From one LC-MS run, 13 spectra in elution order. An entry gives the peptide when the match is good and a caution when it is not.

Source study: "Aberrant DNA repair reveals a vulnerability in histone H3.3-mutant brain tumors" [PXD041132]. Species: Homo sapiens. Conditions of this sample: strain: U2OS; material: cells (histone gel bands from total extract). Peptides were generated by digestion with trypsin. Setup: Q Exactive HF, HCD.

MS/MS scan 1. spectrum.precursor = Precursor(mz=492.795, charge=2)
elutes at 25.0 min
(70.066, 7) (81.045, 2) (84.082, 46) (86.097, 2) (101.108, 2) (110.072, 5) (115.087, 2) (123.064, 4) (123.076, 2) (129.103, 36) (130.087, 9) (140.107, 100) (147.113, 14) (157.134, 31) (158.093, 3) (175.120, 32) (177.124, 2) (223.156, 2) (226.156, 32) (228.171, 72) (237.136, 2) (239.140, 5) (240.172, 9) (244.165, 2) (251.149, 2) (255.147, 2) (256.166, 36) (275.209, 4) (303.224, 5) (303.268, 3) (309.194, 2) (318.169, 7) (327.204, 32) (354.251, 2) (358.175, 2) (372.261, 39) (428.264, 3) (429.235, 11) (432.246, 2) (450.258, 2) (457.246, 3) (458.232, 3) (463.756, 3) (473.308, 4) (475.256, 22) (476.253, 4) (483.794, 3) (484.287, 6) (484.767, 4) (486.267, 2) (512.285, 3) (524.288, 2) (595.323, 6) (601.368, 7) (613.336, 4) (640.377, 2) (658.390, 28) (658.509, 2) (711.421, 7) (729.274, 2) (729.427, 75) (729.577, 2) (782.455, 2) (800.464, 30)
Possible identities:
- K[Propionyl]AAGGATPKK - good
Intensity explained: 68%; Measured neutral mass: 983.575 Da
What each peak is:
729.43 y8
228.17 a2
84.08 immonium K-NH3
372.26 y3
256.17 b2
129.10 y1-H2O
226.16 int PK
327.20 b3
157.13 a1
800.46 y9
658.39 y7
147.11 y1
130.09 y1-NH3
70.07 immonium P
601.37 y6
711.42 y8-H2O
484.29 precursor-NH3++
595.32 b7-H2O
239.14 b2-NH3
473.31 y4
275.21 y2
613.34 b7
483.79 precursor-H2O++
512.29 b6
782.46 y9-H2O
101.11 immonium K
354.25 y3-H2O
309.19 b3-H2O
640.38 y7-H2O

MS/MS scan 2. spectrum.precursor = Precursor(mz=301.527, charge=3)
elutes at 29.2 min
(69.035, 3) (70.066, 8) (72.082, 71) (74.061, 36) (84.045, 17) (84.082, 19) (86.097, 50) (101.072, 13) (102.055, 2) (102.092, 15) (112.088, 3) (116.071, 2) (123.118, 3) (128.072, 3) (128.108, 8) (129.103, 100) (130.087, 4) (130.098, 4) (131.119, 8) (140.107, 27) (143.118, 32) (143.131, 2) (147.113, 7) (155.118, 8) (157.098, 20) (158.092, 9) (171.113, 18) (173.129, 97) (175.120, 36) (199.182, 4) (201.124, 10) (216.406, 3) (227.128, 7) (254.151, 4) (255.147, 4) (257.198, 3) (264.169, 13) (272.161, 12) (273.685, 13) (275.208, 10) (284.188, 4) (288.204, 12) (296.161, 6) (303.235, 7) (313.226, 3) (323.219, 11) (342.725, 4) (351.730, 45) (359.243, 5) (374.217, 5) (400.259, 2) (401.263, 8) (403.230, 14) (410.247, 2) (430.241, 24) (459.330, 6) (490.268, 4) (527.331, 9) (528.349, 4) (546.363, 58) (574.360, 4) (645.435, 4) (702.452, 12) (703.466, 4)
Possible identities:
- TVGVSK[Propionyl]KK - good
Intensity explained: 58%; Measured neutral mass: 901.559 Da
What each peak is:
129.10 y1-H2O
173.13 a2
72.08 immonium V
546.36 y4
351.73 y6++
74.06 y1++
157.10 int VG
84.08 immonium K-NH3
273.69 y4++
272.16 int SK[Propionyl]
702.45 y6
323.22 y5++
201.12 b2
275.21 y2
401.26 y7++
147.11 y1
459.33 y3
528.35 y4-H2O
130.09 y1-NH3
342.73 y6-H2O++
645.44 y5
254.15 int SK[Propionyl]-H2O
313.23 int K[Propionyl]K
257.20 y2-H2O
400.26 int SK[Propionyl]K

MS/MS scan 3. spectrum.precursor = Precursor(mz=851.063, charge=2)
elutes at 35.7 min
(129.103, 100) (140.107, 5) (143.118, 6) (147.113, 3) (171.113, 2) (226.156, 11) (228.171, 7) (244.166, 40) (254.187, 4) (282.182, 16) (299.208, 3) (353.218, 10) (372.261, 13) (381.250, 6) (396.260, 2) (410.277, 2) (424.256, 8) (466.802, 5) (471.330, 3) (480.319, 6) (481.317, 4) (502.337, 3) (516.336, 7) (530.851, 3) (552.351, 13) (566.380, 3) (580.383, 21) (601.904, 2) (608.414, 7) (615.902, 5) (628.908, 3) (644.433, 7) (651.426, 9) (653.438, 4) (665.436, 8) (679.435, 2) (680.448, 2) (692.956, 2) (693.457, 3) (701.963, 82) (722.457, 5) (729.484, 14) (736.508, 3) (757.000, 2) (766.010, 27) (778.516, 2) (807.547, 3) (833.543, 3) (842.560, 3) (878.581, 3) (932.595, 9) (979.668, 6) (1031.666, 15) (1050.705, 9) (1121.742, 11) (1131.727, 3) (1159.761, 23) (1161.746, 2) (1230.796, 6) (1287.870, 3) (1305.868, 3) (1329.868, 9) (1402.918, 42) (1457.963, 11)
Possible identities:
- AVKPK[Propionyl]AAKPK[Propionyl]VVKPK - fair
- AVKPK[Propionyl]AAK[Propionyl]PKVVKPK - speculative
The site of the modification is ambiguous.
Measured neutral mass: 1700.111 Da
What each peak is for the first candidate:
129.10 y1-H2O
701.96 y12++
1402.92 y12
244.17 y2
766.01 y13++
580.38 b5
282.18 b3-NH3
729.48 b13++
552.35 int PK[Propionyl]AAK
372.26 y3
1121.74 y10
226.16 y2-H2O
1457.96 b13
353.22 b7-NH3++
1329.87 b12
1050.71 y9
651.43 b6
424.26 int PK[Propionyl]AA
665.44 b12++
228.17 int VK
608.41 int PK[Propionyl]VVK
480.32 int PK[Propionyl]VV
143.12 a2
979.67 y8
1230.80 b11
381.25 int PK[Propionyl]V
722.46 b7
615.90 b11++
653.44 y11++
481.32 int KPK[Propionyl]A
471.33 y4
1305.87 y11
147.11 y1
299.21 b3
1131.73 b10
410.28 int KPK[Propionyl]
396.26 b4
171.11 b2

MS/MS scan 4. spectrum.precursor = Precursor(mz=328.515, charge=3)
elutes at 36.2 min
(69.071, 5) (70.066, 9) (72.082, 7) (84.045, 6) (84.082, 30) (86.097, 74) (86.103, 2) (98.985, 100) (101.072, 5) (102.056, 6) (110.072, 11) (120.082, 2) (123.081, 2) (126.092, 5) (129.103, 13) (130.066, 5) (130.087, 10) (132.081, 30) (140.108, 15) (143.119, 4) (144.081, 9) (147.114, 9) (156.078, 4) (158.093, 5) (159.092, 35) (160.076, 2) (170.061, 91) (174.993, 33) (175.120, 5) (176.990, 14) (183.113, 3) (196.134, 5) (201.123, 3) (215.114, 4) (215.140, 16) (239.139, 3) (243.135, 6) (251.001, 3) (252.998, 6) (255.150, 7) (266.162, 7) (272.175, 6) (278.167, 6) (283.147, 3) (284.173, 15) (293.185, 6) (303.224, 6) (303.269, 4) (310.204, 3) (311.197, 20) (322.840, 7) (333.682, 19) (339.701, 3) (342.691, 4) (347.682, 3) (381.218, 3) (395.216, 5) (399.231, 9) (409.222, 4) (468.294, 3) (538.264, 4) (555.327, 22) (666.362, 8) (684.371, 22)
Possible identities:
- WIESK[Propionyl]HK - good
Intensity explained: 41%; Measured neutral mass: 982.523 Da
What each peak is:
86.10 immonium L/I
159.09 immonium W
84.08 immonium K-NH3
555.33 y4
684.37 y5
333.68 y5-H2O++
284.17 y2
129.10 y1-H2O
110.07 immonium H
130.09 y1-NH3
147.11 y1
399.23 y6++
666.36 y5-H2O
322.84 precursor-NH3+++
266.16 y2-H2O
278.17 y4++
102.06 immonium E
272.18 a2
84.05 immonium E-H2O
538.26 int ESK[Propionyl]H
409.22 int SK[Propionyl]H
342.69 y5++
468.29 y3

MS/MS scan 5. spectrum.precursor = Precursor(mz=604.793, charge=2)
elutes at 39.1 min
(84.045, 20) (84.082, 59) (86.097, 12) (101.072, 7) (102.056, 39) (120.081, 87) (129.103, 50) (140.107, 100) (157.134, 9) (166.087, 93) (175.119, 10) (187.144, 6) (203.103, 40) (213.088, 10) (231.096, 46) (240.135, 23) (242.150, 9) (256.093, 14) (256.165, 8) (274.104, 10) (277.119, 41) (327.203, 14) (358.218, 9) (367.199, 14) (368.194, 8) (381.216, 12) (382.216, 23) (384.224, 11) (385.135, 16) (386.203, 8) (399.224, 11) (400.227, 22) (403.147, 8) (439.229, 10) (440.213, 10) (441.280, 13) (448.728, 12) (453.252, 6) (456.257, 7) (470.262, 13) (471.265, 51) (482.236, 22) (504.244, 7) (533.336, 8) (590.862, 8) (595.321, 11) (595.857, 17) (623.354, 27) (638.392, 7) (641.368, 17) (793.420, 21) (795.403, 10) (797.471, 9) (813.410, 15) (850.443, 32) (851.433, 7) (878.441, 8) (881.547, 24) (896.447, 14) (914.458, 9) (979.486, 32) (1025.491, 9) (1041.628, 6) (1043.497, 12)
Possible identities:
- EKQAK[Propionyl]GDTEF - good
Intensity explained: 44%; Measured neutral mass: 1207.571 Da
What each peak is:
166.09 y1
120.08 immonium F
84.08 immonium K-NH3
277.12 y2-H2O
102.06 a1
623.35 b5-H2O
240.14 b2-H2O
84.05 immonium E-H2O
641.37 b5
813.41 b7
256.09 int GDT-H2O
896.45 b8-H2O
448.73 b8-H2O++
1043.50 b9
384.22 int QAK[Propionyl]
274.10 int GDT
439.23 b4-H2O
440.21 b4-NH3
795.40 b7-H2O
914.46 b8
1025.49 b9-H2O
386.20 b3
368.19 b3-H2O
403.15 int GDTE
101.07 immonium Q

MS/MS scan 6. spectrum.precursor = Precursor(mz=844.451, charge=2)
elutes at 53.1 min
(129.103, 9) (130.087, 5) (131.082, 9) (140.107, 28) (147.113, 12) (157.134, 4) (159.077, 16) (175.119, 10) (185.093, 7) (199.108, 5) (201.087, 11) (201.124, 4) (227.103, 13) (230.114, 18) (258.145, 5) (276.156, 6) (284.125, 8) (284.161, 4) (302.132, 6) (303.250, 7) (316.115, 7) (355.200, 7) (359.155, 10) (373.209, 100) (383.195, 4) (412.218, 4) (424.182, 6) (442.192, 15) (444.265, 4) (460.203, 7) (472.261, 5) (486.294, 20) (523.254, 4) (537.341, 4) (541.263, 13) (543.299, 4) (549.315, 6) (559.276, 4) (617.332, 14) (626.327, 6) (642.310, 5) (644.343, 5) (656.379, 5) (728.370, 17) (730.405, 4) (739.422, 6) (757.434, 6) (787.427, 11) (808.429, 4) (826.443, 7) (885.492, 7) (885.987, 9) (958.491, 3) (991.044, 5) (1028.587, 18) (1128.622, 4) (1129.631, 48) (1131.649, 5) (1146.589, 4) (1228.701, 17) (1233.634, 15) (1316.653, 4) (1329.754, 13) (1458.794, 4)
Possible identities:
- SAAETVTK[Propionyl]GGIMLPEK - good
Intensity explained: 65%; Measured neutral mass: 1686.887 Da
What each peak is:
373.21 y3
1129.63 y10
486.29 y4
230.11 b3
1028.59 y9
1228.70 y11
159.08 b2
442.19 b5-H2O
617.33 y5
1329.75 y12
227.10 int PE
541.26 b6-H2O
147.11 y1
201.09 int AE
359.16 b4
131.08 a2
129.10 y1-H2O
826.44 b8-H2O
355.20 y3-H2O
460.20 b5
276.16 y2
642.31 b7-H2O
130.09 y1-NH3
258.15 y2-H2O
199.11 int PE-CO
656.38 y12-H2O++
201.12 int TV
1458.79 y13
559.28 b6
958.49 b10

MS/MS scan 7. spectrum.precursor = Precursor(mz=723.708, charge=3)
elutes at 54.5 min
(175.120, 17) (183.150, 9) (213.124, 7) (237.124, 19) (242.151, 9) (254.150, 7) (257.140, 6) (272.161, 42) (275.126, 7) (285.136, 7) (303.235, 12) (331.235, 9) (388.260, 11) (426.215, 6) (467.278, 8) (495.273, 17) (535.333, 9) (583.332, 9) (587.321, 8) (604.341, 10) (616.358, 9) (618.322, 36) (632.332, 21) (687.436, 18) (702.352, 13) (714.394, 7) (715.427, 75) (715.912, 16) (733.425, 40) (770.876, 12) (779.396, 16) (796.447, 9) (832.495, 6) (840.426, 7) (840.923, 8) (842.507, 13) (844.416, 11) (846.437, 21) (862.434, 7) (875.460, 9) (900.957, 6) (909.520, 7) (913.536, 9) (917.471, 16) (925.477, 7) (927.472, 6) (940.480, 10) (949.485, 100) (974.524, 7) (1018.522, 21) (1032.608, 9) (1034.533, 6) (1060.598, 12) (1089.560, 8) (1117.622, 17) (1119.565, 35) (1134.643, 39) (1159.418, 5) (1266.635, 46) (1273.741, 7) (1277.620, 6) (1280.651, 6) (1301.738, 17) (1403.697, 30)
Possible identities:
- SK[Propionyl]PLFHHFTTAIDTENVR - good
Intensity explained: 49%; Measured neutral mass: 2168.102 Da
What each peak is:
949.49 y16++
1266.64 y11
272.16 b2
618.32 y5
1119.57 y10
1403.70 y12
632.33 int PLFHH
846.44 y7
1018.52 y9
175.12 y1
495.27 int PLFH
917.47 y8
779.40 int PLFHHF
702.35 y12++
770.88 y13++
844.42 y14++
940.48 y16-H2O++
254.15 b2-H2O
285.14 int FH
275.13 int HH
257.14 int FH-CO
900.96 y15++

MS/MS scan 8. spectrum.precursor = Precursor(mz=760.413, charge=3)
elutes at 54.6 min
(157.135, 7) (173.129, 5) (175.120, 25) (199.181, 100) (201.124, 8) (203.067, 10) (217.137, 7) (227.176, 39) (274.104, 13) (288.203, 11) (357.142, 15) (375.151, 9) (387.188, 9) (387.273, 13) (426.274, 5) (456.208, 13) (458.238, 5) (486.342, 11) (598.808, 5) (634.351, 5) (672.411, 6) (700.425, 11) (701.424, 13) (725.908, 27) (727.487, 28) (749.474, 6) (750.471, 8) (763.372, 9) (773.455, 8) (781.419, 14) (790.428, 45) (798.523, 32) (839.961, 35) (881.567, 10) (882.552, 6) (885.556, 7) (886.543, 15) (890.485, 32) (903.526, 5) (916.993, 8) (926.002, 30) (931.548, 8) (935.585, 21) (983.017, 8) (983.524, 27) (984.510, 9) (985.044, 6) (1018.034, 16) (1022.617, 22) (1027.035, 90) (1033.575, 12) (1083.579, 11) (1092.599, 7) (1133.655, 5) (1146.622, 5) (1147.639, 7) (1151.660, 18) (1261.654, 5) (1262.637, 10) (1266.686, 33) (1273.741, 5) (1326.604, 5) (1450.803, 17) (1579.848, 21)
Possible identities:
- LLSDATVEK[Propionyl]DESHAGK[Propionyl]VVLR - good
Intensity explained: 76%; Measured neutral mass: 2278.217 Da
What each peak is:
199.18 a2
1027.04 y18++
790.43 y13++
227.18 b2
839.96 y14++
1266.69 y11
890.49 y15++
798.52 y7
926.00 y16++
727.49 y6
983.52 y17++
725.91 y12++
175.12 y1
1022.62 y9
935.59 y8
1579.85 y13
1151.66 y10
1450.80 y12
1018.03 y18-H2O++
781.42 y13-H2O++
274.10 int SDA
387.27 y3
486.34 y4
1083.58 y19++
288.20 y2
203.07 int SD
387.19 int LSDA
375.15 int SDAT
201.12 int LS
916.99 y16-H2O++
173.13 int LS-CO
1133.66 y10-H2O

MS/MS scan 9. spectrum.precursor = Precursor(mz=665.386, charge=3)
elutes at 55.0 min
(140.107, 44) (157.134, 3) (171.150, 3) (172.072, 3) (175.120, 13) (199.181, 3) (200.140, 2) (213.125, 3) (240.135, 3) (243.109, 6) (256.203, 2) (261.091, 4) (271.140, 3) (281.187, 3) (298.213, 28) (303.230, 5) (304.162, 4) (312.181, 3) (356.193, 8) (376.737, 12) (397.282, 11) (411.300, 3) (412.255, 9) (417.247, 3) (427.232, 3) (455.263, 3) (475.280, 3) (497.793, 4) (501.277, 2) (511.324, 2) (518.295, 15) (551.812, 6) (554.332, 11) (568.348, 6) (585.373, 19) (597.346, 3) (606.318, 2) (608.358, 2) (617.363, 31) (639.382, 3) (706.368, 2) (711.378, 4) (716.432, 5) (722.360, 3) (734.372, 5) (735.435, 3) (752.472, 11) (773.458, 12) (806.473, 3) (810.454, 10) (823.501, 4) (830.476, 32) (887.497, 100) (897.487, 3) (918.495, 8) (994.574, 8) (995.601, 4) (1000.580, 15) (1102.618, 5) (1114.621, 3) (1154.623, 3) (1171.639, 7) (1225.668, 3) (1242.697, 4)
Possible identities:
- IK[Propionyl]VNGK[Propionyl]AGNLGGGVVTIER - good
Intensity explained: 71%; Measured neutral mass: 1993.136 Da
What each peak is:
887.50 y9
830.48 y8
617.36 y5
298.21 b2
518.30 y4
1000.58 y10
175.12 y1
773.46 y7
376.74 b6++
752.47 b6
397.28 b3
554.33 b10++
412.26 b7++
994.57 b9
356.19 int NGK[Propionyl]
1171.64 y12
243.11 int AGN
568.35 b5
716.43 y6
1242.70 y13
823.50 b7
304.16 y2
497.79 b9++
172.07 int NG
1225.67 y13-NH3
417.25 y3
1154.62 y12-NH3
1114.62 y11
455.26 int K[Propionyl]VNG
427.23 int NGK[Propionyl]A
271.14 int VNG
735.44 b6-NH3
281.19 b2-NH3
806.47 b7-NH3
511.32 b4

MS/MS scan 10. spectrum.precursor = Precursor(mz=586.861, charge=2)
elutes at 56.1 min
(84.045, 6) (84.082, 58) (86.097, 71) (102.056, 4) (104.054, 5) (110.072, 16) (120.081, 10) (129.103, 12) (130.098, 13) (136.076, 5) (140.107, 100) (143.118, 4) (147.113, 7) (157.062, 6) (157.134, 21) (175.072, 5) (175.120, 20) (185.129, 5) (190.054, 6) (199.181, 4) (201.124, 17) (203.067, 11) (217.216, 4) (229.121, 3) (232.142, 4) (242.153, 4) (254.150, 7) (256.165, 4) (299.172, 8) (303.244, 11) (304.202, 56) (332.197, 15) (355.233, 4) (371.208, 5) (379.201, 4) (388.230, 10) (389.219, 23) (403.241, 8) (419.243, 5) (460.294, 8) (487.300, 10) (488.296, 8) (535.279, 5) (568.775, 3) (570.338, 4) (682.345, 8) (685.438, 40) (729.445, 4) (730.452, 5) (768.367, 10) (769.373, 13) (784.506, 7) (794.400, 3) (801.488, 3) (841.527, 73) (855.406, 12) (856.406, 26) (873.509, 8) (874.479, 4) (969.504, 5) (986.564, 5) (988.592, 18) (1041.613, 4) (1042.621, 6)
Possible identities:
- K[Propionyl]FGVVVVGVGR - good
- [Propionyl]-KFGVVVVGVGR - speculative
The site of the modification is ambiguous.
Intensity explained: 37%; Measured neutral mass: 1171.707 Da
What each peak is for the first candidate:
841.53 y9
304.20 a2
685.44 y7
389.22 b3
157.13 a1
175.12 y1
988.59 y10
332.20 b2
120.08 immonium F
487.30 y5
388.23 y4
784.51 y8
371.21 b3-H2O
570.34 b5-NH3
355.23 int GVVV
232.14 y2
256.17 int GVV

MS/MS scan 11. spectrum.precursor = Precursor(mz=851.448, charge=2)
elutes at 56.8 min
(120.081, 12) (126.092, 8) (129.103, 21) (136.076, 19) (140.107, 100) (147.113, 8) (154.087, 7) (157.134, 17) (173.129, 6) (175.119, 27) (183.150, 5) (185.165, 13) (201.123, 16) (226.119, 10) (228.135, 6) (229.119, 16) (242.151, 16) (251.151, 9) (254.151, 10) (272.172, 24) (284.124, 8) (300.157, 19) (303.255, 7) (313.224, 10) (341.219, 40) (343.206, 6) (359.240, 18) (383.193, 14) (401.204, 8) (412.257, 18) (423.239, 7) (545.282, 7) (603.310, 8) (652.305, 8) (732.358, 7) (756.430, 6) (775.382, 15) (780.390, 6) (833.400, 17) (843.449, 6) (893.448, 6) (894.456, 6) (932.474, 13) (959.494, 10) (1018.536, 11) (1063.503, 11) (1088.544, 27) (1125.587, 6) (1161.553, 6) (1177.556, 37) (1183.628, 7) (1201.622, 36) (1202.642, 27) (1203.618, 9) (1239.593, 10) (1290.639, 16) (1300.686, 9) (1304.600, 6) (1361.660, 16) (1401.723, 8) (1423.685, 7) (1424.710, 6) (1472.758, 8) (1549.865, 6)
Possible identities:
- VEATVIEK[Propionyl]TESWPR via the M+1 peak - good
Intensity explained: 28%; Measured neutral mass: 1700.881 Da (M+1 peak)
What each peak is:
1201.62 y9
175.12 y1
1088.54 y8
272.17 y2
300.16 b3
201.12 a2
229.12 b2
775.38 y6
383.19 b4-H2O
959.49 y7
1300.69 y10
401.20 b4
1472.76 y12
1401.72 y11
545.28 y4
1183.63 y9-H2O

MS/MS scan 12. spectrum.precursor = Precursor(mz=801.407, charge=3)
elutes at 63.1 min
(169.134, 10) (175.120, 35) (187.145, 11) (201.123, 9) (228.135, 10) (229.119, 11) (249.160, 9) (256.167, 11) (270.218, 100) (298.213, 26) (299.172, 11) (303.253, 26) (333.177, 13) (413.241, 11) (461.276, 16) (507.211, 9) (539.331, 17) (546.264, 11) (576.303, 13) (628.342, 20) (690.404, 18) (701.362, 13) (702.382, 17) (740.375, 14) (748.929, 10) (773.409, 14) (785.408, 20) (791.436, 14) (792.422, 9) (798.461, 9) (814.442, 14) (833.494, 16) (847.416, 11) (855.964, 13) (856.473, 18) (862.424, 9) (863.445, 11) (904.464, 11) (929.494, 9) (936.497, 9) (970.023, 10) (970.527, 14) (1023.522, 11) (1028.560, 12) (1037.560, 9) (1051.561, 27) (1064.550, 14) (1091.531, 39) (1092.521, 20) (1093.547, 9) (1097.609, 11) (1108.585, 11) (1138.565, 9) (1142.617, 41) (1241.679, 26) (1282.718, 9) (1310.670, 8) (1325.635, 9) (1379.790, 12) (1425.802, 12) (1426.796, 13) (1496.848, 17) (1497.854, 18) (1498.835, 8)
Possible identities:
- SFRDFK[Propionyl]VQFVPFHSDLGYR via the M+1 peak - tentative
Measured neutral mass: 2401.199 Da (M+1 peak)
What each peak is:
1091.53 y9
175.12 y1
1064.55 b8
546.26 y9++
1023.52 b17-H2O++
847.42 y7
936.50 b7
1310.67 b10

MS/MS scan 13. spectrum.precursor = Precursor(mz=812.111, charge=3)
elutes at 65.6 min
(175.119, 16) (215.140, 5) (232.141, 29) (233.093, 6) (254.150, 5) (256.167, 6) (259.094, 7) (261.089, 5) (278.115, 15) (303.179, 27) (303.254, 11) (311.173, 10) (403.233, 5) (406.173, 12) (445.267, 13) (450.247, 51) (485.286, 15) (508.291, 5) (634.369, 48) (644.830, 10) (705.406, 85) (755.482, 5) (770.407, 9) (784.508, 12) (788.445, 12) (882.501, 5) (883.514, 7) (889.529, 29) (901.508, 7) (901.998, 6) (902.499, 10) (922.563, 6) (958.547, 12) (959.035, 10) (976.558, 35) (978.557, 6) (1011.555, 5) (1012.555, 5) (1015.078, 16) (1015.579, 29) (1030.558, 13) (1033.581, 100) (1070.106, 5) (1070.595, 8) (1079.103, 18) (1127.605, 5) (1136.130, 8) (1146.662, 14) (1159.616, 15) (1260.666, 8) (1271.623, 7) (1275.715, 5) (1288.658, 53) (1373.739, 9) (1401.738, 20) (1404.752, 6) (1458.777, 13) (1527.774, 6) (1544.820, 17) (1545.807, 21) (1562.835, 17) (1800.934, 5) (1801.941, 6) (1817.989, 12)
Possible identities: none found
Measured neutral mass: 2433.311 Da